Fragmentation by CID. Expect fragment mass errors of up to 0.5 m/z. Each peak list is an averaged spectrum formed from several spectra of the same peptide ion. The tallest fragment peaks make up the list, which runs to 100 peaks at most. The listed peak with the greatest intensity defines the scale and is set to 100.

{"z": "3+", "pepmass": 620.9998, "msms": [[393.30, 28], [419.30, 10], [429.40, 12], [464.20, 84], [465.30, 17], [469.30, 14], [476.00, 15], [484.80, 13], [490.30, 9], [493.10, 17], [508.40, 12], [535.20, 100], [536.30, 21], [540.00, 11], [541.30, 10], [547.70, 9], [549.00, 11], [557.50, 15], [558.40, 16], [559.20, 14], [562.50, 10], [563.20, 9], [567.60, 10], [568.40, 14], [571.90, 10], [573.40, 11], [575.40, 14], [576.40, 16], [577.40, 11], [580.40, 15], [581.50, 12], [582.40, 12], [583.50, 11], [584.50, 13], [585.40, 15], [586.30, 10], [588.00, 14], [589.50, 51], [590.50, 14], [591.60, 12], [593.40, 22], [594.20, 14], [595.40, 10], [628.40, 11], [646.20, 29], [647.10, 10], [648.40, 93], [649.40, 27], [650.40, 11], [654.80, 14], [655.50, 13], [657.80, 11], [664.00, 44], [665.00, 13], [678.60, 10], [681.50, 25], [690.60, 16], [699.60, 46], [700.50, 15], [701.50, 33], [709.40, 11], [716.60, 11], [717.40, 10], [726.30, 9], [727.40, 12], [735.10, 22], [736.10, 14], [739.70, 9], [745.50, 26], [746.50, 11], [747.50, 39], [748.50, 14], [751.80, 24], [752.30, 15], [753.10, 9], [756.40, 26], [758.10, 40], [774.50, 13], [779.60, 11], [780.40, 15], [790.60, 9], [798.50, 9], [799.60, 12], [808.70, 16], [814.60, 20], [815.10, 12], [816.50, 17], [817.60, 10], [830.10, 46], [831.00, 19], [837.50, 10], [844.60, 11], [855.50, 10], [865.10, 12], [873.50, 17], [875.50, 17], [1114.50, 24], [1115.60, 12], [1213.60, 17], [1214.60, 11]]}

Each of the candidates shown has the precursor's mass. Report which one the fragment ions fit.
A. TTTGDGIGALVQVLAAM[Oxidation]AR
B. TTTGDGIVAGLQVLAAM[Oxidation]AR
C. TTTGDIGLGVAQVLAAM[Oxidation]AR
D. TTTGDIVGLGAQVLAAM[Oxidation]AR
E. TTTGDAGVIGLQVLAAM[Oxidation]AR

B (TTTGDGIVAGLQVLAAM[Oxidation]AR).

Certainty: 99%
Fragment assignments:
m/z 393.30: y3
m/z 464.20: y4
m/z 465.30: y4 isotope
m/z 535.20: y5
m/z 536.30: y5 isotope
m/z 646.20: b7
m/z 647.10: b7 isotope
m/z 648.40: y6
m/z 649.40: y6 isotope
m/z 664.00: b14²⁺
m/z 699.60: b15²⁺
m/z 727.40: b8-H2O
m/z 735.10: b16²⁺
m/z 745.50: b8
m/z 746.50: b8 isotope
m/z 747.50: y7
m/z 748.50: y7 isotope
m/z 779.60: y16²⁺
m/z 808.70: b17²⁺
m/z 816.50: b9
m/z 817.60: b9 isotope
m/z 830.10: y17²⁺
m/z 873.50: b10
m/z 875.50: y8
m/z 1114.50: b12
m/z 1115.60: b12 isotope
m/z 1213.60: b13
m/z 1214.60: b13 isotope